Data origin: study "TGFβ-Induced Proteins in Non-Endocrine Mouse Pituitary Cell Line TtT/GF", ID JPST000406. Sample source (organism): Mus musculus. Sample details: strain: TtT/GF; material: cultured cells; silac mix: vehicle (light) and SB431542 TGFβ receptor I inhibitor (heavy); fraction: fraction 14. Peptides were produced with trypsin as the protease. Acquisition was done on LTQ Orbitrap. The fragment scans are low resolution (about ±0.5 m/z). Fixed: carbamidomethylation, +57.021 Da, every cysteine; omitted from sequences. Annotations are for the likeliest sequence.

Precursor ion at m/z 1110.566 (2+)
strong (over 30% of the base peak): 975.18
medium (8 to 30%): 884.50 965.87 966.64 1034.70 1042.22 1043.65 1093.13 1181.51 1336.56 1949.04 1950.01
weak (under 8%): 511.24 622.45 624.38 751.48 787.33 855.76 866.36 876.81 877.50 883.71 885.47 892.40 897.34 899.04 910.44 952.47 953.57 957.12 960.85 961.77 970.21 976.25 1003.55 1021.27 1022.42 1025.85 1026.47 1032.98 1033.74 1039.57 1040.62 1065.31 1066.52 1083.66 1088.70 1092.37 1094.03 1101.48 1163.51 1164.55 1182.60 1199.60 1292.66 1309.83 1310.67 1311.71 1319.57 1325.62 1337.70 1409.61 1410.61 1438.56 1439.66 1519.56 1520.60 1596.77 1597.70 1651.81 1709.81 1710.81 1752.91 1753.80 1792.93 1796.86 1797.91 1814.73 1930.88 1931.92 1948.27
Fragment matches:
y4 511.24
y5 +L 624.38
y7 +PY 884.50
y9 +CH 1181.51
y10 +E 1310.67
y11 +V 1409.61
y13 +NQ 1651.81
y14 2+ +T 876.81
y16 +PV 1949.04
y16 2+ 975.18
y17 2+ +K[Label:13C(6)] 1042.22
b8 910.44
b9 +E 1039.57
b10 +C 1199.60
b11 +H 1336.56
b13 +PY 1596.77
b14 +L 1709.81
b17 2+ +TQE 1034.70
y7-H2O 866.36
y10-H2O 1292.66
y16-H2O 1930.88
y16-NH3 1931.92
y16-H2O 2+ 965.87
y17-H2O 2+ 1032.98
b11-NH3 1319.57
y7 M+1 885.47
b9 M+1 1040.62
y10 M+1 1311.71
b11 M+1 1337.70
y11 M+1 1410.61
b13 M+1 1597.70
b14 M+1 1710.81
y16 M+1 1950.01
Possible peptides:
#1 HK[Label:13C(6)]PVTNQVECHPYLTQEK[Label:13C(6)], probability 99%
Molecular formula: C84[13C]12H150N28O30S; Matched intensity: 68%; Order not shown by the fragments: P3-V4, N6-Q7, P12-Y13, T15-E17